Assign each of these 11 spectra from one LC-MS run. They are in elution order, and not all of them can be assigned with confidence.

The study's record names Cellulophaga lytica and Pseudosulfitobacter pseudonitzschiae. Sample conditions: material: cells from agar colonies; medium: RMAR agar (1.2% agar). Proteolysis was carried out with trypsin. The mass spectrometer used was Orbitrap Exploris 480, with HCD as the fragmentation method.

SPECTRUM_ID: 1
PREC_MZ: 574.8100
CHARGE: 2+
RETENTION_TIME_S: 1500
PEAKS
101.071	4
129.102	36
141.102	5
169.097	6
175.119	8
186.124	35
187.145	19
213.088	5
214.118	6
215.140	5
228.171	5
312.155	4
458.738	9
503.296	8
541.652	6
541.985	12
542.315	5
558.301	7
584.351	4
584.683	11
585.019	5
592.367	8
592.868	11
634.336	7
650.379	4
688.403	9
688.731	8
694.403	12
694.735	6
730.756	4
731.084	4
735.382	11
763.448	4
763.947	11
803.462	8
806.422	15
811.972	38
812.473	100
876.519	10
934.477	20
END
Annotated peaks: 175.119 = y1, 503.296 = y5, 634.336 = y6, 735.382 = y7, 806.422 = y8, 934.477 = y9, 215.140 = b2, 458.738 = y9-H2O²⁺, 187.145 = a2, 101.071 = Q immonium
Suggested sequence: TIQATMGSLAR
P(correct): 99%
Not ruled out: none close
Precursor error: +3.0 ppm | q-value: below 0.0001 | Source protein: tRNA/rRNA methyltransferase (SpoU) (Celly_0648, F0RB81) | Taxon: Cellulophaga lytica

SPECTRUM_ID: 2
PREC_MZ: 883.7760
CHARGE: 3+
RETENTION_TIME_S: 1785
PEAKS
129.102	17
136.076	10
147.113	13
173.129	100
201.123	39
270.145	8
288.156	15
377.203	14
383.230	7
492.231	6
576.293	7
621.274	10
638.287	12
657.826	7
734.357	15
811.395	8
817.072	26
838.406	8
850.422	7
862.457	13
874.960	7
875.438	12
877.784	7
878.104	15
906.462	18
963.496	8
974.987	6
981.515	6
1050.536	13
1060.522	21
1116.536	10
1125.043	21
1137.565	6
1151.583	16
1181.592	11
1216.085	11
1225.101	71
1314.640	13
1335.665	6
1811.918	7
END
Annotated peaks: 147.113 = y1, 377.203 = y3, 492.231 = y4, 621.274 = y5, 734.357 = y6, 862.457 = y7, 963.496 = y8, 1050.536 = y9, 1151.583 = y10, 576.293 = y10²⁺, 1314.640 = y11, 657.826 = y11²⁺, 1811.918 = y15, 906.462 = y15²⁺, 974.987 = y16²⁺, 1060.522 = y18²⁺, 1125.043 = y19²⁺, 1181.592 = y20²⁺, 1225.101 = y21²⁺, 817.072 = y21³⁺, 201.123 = b2, 288.156 = b3, 838.406 = b8, 1335.665 = b12, 129.102 = y1-H2O, 1116.536 = y19-NH3²⁺, 1216.085 = y21-H2O²⁺, 270.145 = b3-H2O, 383.230 = b4-H2O, 173.129 = a2, 878.104 = prec-NH3³⁺, 136.076 = Y immonium
Suggested sequence: TVSLEGNHPWTIYTSTKLEDTEK
P(correct): 99%
Not ruled out: none close
Precursor error: +3.5 ppm | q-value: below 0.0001 | Source protein: histidine kinase (Celly_3115, F0RDX7) | Taxon: Cellulophaga lytica

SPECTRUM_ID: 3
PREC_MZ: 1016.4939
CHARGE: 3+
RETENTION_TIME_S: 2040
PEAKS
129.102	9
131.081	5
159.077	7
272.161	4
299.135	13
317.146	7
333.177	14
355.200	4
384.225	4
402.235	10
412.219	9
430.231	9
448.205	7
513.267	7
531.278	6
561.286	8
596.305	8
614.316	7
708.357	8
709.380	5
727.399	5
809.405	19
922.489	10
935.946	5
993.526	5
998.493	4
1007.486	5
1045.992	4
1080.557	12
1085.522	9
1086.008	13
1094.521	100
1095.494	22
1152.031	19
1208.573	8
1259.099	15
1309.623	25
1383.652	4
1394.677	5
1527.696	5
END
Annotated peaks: 333.177 = y3, 448.205 = y4, 561.286 = y5, 708.357 = y6, 809.405 = y7, 922.489 = y8, 993.526 = y9, 1080.557 = y10, 1383.652 = y12, 1527.696 = y14, 935.946 = y17²⁺, 1045.992 = y19²⁺, 1094.521 = y20²⁺, 1152.031 = y21²⁺, 1208.573 = y22²⁺, 1259.099 = y23²⁺, 1309.623 = y24²⁺, 1394.677 = y26²⁺, 159.077 = b2, 317.146 = b4, 430.231 = b5, 531.278 = b6, 129.102 = y1-H2O, 596.305 = y11-H2O²⁺, 1086.008 = y20-NH3²⁺, 299.135 = b4-H2O, 412.219 = b5-H2O, 513.267 = b6-H2O, 614.316 = b7-H2O, 727.399 = b8-H2O, 131.081 = a2, 402.235 = a5, 272.161 = internal TGL
Suggested sequence: SATGLTTIDPGYKNTGSC[+71.0371]ESAITFLDGEK
P(correct): 90%
Not ruled out: none close
Source protein: Citrate synthase (Celly_2176, F0RF22) | Taxon: Cellulophaga lytica

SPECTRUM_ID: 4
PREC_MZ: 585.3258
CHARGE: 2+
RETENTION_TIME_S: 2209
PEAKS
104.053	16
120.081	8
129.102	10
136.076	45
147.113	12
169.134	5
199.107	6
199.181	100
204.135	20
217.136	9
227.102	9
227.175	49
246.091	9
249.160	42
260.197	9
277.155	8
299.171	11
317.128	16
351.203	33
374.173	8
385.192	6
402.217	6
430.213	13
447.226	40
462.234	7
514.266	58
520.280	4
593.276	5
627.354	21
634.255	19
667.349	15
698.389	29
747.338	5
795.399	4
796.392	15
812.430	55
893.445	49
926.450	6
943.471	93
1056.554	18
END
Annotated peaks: 147.113 = y1, 204.135 = y2, 351.203 = y3, 514.266 = y4, 627.354 = y5, 698.389 = y6, 812.430 = y7, 943.471 = y8, 1056.554 = y9, 227.175 = b2, 129.102 = y1-H2O, 795.399 = y7-NH3, 926.450 = y8-NH3, 199.181 = a2, 246.091 = internal MN, 299.171 = internal NAI, 317.128 = internal MNA, 430.213 = internal LMNA, 462.234 = internal NAIY, 104.053 = M immonium, 120.081 = F immonium, 136.076 = Y immonium
Suggested sequence: LLMNAIYFGK
P(correct): 99%
Not ruled out: none close
Precursor error: +4.8 ppm | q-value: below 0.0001 | Source protein: Peptidase M14 carboxypeptidase A (Celly_0132, F0RG07) | Taxon: Cellulophaga lytica
Likely also present: YLPEFMEIK [z=2] - 260.197 = y2, 277.155 = b2, 520.280 = y4, 667.349 = y5, 796.392 = y6, 893.445 = y7

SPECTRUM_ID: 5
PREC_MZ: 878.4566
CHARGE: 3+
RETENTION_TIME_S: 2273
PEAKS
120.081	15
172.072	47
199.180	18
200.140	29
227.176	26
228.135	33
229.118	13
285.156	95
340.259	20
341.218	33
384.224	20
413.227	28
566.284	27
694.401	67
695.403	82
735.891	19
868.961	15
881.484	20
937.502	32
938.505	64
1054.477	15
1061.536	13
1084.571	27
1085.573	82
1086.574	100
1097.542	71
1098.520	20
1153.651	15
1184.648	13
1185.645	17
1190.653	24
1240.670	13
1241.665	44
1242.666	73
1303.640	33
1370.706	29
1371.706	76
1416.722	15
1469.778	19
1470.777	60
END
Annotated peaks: 1097.542 = y20²⁺, 228.135 = b2, 341.218 = b3, 200.140 = a2, 120.081 = F immonium
Suggested sequence: NILVPIGTSTESHETLQYAVDFAK
P(correct): 60%
Not ruled out: something else - 40%
Likely also present: NGIVEGVFGWPAIHTR [z=2] - 172.072 = b2, 285.156 = b3, 384.224 = b4, 413.227 = y3, 694.401 = y6, 937.502 = y8, 1084.571 = y9

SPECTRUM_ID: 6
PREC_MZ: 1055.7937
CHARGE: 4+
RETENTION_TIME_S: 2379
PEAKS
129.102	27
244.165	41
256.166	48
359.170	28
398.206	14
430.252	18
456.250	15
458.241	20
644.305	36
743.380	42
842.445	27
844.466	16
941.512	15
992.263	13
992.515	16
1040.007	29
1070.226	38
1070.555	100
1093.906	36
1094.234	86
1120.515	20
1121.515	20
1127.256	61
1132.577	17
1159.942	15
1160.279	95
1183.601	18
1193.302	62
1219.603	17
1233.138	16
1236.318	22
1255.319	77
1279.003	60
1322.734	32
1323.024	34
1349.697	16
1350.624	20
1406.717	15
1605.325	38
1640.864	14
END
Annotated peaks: 244.165 = y2, 1120.515 = y9, 1219.603 = y10, 1040.007 = y18²⁺, 1132.577 = y20²⁺, 1070.226 = y29³⁺, 1093.906 = y30³⁺, 1159.942 = y32³⁺, 256.166 = b3, 458.241 = b5, 644.305 = b7, 743.380 = b8, 842.445 = b9, 941.512 = b10, 129.102 = a2, 430.252 = a5, 398.206 = internal PGDK, 1070.555 = y29³⁺ M+1, 1094.234 = y30³⁺ M+1, 1121.515 = y9 M+1
Suggested sequence: VGVMAGEVVVAPGDKISFVTGKPFEGTAEKVYMNYASFPK
P(correct): 90%
Not ruled out: none close
Precursor error: +2.0 ppm | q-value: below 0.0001 | Source protein: Pyruvate kinase (Celly_1256, F0RGQ5) | Taxon: Cellulophaga lytica

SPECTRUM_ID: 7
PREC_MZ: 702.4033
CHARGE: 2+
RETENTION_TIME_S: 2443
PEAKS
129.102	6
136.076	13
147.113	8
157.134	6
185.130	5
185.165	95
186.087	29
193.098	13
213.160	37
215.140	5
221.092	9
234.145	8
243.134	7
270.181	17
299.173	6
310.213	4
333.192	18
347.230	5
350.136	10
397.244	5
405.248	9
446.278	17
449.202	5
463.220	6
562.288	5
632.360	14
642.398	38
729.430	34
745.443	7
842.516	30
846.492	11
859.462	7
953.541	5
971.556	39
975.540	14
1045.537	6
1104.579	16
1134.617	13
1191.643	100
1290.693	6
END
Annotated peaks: 147.113 = y1, 333.192 = y2, 446.278 = y3, 642.398 = y5, 729.430 = y6, 842.516 = y7, 971.556 = y8, 1134.617 = y9, 1191.643 = y10, 213.160 = b2, 270.181 = b3, 562.288 = b5, 859.462 = b8, 129.102 = y1-H2O, 953.541 = y8-H2O, 185.165 = a2, 193.098 = internal GY-CO, 215.140 = internal EL-CO, 221.092 = internal GY, 243.134 = internal EL, 310.213 = internal PVL, 350.136 = internal GYE, 397.244 = internal LSPV, 449.202 = internal VGYE, 463.220 = internal GYEL, 136.076 = Y immonium
Suggested sequence: LVGYELSPVLWK
P(correct): 99%
Not ruled out: none close
Precursor error: +4.3 ppm | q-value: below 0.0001 | Source protein: DNA topoisomerase 1 (topA, F0RCB6) | Taxon: Cellulophaga lytica
Likely also present: ANIEETLGEVLSK [z=2] - 186.087 = b2, 234.145 = y2, 299.173 = b3, 347.230 = y3, 632.360 = y6, 745.443 = y7, 846.492 = y8, 975.540 = y9, 1104.579 = y10

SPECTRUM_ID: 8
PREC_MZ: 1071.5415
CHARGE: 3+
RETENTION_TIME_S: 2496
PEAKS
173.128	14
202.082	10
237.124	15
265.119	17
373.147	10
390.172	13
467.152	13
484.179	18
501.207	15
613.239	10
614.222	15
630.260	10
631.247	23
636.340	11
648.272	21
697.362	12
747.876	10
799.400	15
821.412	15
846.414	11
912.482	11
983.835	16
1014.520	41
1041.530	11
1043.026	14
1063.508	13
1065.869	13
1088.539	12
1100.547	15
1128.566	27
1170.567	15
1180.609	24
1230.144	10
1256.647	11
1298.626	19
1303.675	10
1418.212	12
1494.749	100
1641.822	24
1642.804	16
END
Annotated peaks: 1014.520 = y9, 1128.566 = y10, 1256.647 = y11, 697.362 = y12²⁺, 1180.609 = y20²⁺, 1230.144 = y21²⁺, 1303.675 = y22²⁺, 1418.212 = y24²⁺, 265.119 = b2, 1043.026 = b17²⁺, 237.124 = a2, 1065.869 = prec-NH3³⁺
Suggested sequence: TYINDFVGKYLDNYLHKNPETAEALQR
P(correct): 90%
Not ruled out: none close
Precursor error: +2.8 ppm | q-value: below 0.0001 | Source protein: DNA topoisomerase (ATP-hydrolyzing) (Celly_2985, F0RCS0) | Taxon: Cellulophaga lytica
Likely also present: SNNGQFPVQEELYDNFIK [z=2] - 202.082 = b2, 373.147 = b4, 501.207 = b5, 636.340 = y5, 648.272 = b6, 799.400 = y6, 912.482 = y7, 1041.530 = y8, 1170.567 = y9, 1298.626 = y10, 1494.749 = y12, 1641.822 = y13

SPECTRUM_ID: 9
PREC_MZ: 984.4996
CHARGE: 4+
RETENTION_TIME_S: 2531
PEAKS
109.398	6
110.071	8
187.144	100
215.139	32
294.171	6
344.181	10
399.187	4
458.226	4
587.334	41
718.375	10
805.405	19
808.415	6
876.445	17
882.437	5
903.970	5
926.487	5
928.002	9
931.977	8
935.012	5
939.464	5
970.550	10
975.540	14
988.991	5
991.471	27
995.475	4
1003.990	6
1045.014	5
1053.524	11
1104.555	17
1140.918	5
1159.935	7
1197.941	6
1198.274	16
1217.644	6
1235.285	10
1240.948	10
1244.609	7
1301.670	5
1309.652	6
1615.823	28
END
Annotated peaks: 587.334 = y5, 294.171 = y5²⁺, 718.375 = y6, 805.405 = y7, 876.445 = y8, 991.471 = y9, 1104.555 = y10, 1217.644 = y11, 1615.823 = y15, 808.415 = y15²⁺, 926.487 = y17²⁺, 1140.918 = y32³⁺, 1159.935 = y33³⁺, 1197.941 = y34³⁺, 1240.948 = y35³⁺, 215.139 = b2, 344.181 = b3, 458.226 = b4, 187.144 = a2, 399.187 = internal VPSD, 110.071 = H immonium, 1198.274 = y34³⁺ M+1
Suggested sequence: TIENGPDLAMVNSDKGITNLHVPSDVIIDASMPAMIR
P(correct): 90%
Not ruled out: none close
Precursor error: +1.4 ppm | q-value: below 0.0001 | Source protein: Isocitrate dehydrogenase [NADP] (Celly_0015, F0RFA8) | Taxon: Cellulophaga lytica

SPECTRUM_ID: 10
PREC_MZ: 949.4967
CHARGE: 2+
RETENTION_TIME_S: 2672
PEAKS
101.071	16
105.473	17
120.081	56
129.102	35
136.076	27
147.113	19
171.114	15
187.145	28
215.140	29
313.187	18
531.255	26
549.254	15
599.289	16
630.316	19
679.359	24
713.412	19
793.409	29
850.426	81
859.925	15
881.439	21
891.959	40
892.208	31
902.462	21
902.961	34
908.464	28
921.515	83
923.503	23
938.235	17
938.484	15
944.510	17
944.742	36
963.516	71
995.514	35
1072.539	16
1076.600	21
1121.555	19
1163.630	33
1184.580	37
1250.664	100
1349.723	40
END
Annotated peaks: 147.113 = y1, 679.359 = y7, 793.409 = y8, 850.426 = y9, 963.516 = y10, 1076.600 = y11, 1163.630 = y12, 1250.664 = y13, 1349.723 = y14, 129.102 = y1-H2O, 531.255 = b6-H2O, 101.071 = a2, 171.114 = internal LG, 120.081 = F immonium
Suggested sequence: AGVSSFVSSLLGNGSTSISK
P(correct): 90%
Not ruled out: none close
Precursor error: -0.2 ppm | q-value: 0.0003 | Source protein: Processing peptidase (Celly_1022, F0RE89) | Taxon: Cellulophaga lytica

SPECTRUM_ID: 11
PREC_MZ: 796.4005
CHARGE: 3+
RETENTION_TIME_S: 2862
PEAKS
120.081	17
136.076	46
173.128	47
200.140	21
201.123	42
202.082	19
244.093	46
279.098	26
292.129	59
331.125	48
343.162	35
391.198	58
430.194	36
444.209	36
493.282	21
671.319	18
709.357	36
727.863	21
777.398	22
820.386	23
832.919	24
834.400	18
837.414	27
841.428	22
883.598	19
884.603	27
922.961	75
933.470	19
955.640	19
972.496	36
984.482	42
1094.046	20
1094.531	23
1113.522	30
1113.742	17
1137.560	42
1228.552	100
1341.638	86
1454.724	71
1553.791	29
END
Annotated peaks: 493.282 = y4, 709.357 = y6, 837.414 = y7, 984.482 = y8, 1113.522 = y9, 1228.552 = y10, 1341.638 = y11, 671.319 = y11²⁺, 1454.724 = y12, 727.863 = y12²⁺, 1553.791 = y13, 777.398 = y13²⁺, 841.428 = y14²⁺, 922.961 = y15²⁺, 972.496 = y16²⁺, 1094.046 = y18²⁺, 1137.560 = y19²⁺, 201.123 = b2, 444.209 = b4, 834.400 = b7, 933.470 = b8, 820.386 = y7-NH3, 832.919 = y14-NH3²⁺, 173.128 = a2, 202.082 = internal SN, 244.093 = internal NE, 292.129 = internal YQ, 331.125 = internal SNE, 343.162 = internal NEV, 391.198 = internal VYQ, 430.194 = internal SNEV, 120.081 = F immonium, 136.076 = Y immonium
Suggested sequence: ISNEVYQVLLDEFQTDMSKK
P(correct): 99%
Not ruled out: none close
Precursor error: +2.9 ppm | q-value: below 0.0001 | Source protein: Translation initiation factor IF-2 (infB, F0RCH9) | Taxon: Cellulophaga lytica